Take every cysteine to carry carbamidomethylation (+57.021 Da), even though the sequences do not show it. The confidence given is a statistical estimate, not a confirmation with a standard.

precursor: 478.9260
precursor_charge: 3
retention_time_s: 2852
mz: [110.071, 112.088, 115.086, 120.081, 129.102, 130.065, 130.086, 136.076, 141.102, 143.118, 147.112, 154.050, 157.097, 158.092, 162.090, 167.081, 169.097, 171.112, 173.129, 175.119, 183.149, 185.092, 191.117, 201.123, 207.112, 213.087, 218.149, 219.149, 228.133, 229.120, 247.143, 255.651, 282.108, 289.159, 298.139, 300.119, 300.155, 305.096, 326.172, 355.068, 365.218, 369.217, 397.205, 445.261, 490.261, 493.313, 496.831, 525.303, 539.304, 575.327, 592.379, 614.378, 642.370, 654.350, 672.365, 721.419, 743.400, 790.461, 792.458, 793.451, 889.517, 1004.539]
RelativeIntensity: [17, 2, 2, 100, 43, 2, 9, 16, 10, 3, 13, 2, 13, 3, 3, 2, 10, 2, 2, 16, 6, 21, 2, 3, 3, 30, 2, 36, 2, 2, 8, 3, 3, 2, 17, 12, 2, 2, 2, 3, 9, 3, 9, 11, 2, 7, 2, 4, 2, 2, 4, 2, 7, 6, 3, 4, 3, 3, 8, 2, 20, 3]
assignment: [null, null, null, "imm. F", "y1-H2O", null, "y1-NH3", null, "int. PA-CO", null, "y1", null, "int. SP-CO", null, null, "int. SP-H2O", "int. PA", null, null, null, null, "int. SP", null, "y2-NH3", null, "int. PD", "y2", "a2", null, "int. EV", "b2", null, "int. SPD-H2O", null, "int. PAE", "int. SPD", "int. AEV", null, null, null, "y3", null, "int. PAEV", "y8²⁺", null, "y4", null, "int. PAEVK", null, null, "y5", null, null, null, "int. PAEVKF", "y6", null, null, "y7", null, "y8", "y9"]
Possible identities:
1. VFSPDPAEVKFAK (99%)
Mods: none
Chemical formula: C68H103N15O19
Calculated monoisotopic mass: 1433.7555 Da
Precursor error: +0.5 ppm
Bond coverage: 10 of 12
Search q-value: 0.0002

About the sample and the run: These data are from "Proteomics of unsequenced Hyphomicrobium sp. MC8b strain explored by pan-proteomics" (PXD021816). In terms of species, the sample is from Hyphomicrobium sp. MC8b. Recorded for this sample: strain: MC8b; material: cells; medium: mineral minimal medium; time: exponential phase; genome: PRJEB40967. The proteins were cleaved with trypsin. MS used: Q Exactive HF.